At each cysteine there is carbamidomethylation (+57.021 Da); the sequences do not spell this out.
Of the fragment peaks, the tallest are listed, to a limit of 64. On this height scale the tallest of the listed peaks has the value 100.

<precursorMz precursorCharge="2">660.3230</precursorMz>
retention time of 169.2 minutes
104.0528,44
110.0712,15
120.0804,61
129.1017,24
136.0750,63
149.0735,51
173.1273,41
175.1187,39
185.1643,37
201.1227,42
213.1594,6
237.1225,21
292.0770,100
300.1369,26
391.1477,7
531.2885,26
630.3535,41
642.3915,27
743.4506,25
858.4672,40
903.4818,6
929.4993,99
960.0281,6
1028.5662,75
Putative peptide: MCVADIVGEGLR
Estimated confidence: high, 99%
Elemental formula: C54H94N16O18S2 | Theoretical neutral mass: 1318.6373 Da | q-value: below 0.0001
Marked peaks: {"immonium M": 104.0528, "y1": 175.1187, "int. IV-CO": 185.1643, "int. IV": 213.1594, "b2": 292.0770, "b3": 391.1477, "y5": 531.2885, "y6": 630.3535, "y7": 743.4506, "y8": 858.4672, "y9": 929.4993, "y10": 1028.5662}

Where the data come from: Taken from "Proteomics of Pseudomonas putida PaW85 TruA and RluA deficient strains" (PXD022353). Taxon: Pseudomonas putida KT2440. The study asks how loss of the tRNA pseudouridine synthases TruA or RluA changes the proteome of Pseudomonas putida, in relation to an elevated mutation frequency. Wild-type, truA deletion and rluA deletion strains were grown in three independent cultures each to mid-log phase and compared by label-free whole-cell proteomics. Sample conditions: strain: PaW85 (KT2440 isogenic); material: whole cells; genotype: rluA deletion; medium: M9 glucose + casamino acids; time: mid-log phase. For digestion, trypsin was used. The instrument in this experiment was LTQ Orbitrap XL.